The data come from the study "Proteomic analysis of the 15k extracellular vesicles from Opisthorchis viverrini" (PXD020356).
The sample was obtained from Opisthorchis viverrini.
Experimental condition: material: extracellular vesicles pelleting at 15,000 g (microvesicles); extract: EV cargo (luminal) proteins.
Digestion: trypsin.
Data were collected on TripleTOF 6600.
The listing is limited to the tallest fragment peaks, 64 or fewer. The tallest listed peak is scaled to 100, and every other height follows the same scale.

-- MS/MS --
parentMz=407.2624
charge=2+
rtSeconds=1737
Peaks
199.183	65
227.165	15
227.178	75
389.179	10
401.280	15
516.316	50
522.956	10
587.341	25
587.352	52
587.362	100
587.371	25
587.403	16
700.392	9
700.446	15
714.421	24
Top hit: LLADLLR
Probability: 95%
PTMs: none
Mass error: -2.1 ppm
Intensity explained: 54%
Bond coverage: 4 of 6
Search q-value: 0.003
Protein: Rab-GAP TBC domain-containing protein (T265_03835, A0A075A1V0)
Residues: 193-199
Observed mass: 812.510 Da
Order not shown by the fragments: L5-R7
Peak identities: y3 (401.28), y4 (516.32), y5 (587.35), y6 (700.45), b2 (227.18), a2 (199.18)